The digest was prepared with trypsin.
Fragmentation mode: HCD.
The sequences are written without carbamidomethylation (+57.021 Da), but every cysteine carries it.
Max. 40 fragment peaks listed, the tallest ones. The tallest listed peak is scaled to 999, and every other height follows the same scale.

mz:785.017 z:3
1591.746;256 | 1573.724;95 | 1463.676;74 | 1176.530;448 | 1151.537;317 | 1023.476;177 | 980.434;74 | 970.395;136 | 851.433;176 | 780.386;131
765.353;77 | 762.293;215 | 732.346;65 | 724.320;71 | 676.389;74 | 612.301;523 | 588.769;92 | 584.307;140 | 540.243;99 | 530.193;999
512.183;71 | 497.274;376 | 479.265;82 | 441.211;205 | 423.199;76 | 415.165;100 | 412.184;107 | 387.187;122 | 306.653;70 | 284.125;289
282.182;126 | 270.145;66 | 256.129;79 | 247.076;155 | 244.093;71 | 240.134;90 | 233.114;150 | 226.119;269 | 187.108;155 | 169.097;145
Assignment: KEEPQPAAGDQPQSQPGEMDVD (90%)
PTMs: none
Calculated mass: 2352.0176 Da
Matched intensity: 63%
Cleavages seen: 9 of 21
Observed mass: 2352.029 Da
What each peak is: 233.114 is y2+; 762.293 is y7+; 387.187 is b3+; 612.301 is b5+; 306.653 is b5++; 780.386 is b7+; 851.433 is b8+; 1023.476 is b10+; 1151.537 is b11+; 1463.676 is b14+; 732.346 is b14++; 1591.746 is b15+; 240.134 is b2-H2O+; 1573.724 is b15-H2O+; 584.307 is a5+; 244.093 is int AGD; 284.125 is int PGE; 412.184 is int QPGE; 415.165 is int PGEM; 441.211 is int QPQS; 530.193 is int PGEMD; 540.243 is int PAAGDQ